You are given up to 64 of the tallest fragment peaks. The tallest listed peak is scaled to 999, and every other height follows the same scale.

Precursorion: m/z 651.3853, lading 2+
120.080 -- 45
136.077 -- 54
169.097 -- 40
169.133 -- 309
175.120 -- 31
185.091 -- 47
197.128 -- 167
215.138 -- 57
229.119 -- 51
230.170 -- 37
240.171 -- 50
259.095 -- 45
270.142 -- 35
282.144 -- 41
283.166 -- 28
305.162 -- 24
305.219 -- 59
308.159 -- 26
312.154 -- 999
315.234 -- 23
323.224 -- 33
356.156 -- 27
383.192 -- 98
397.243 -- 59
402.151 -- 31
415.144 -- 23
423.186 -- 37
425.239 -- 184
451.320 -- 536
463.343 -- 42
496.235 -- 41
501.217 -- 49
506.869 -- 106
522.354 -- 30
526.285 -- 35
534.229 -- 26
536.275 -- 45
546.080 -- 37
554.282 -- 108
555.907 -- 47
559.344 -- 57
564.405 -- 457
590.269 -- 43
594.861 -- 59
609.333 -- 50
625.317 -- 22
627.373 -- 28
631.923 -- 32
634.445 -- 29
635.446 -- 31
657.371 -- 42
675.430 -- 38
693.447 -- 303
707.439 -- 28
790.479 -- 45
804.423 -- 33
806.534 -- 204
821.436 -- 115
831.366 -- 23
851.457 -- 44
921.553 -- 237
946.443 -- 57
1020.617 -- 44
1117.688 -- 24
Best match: (+42.01)-AAPVDLELK(+304.21)
Conf.: secure, 99%
Modified residues: acetylation on the N-terminus and a TMTpro tag on K9
Chemical formula: C53[13C]7H101N11[15N]2O18
Precursor mass error: -0.2 ppm
Explained intensity: 61%
Cleavages seen: 8 of 8
Protein: Prefoldin subunit 1 (PFDN1, O60925)
Location: 2-10
Neutral mass: 1300.756 Da
Residues the ladder does not order: none
Ions assigned: 312.154 int. PVD, 451.320 y1, 564.405 y2, 693.447 y3, 921.553 y5, 806.534 y4, 425.239 int. PVDL, 554.282 int. PVDLE, 383.192 int. APVD, 594.861 y8^2, 559.344 y7^2, 609.333 b6, 185.091 b2, 1020.617 y6, 851.457 b8, 496.235 b5, 282.144 b3, 675.430 y3-H2O, 1117.688 y7

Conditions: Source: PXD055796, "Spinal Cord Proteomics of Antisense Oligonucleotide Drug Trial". In terms of species, the sample is from Homo sapiens. Recorded for this sample: run type: fraction series; material: spinal cord tissue; extract: high-pH reversed-phase peptide fraction; fraction: 56. Peptides were generated by digestion with trypsin. Instrument and fragmentation method: Orbitrap Astral, HCD.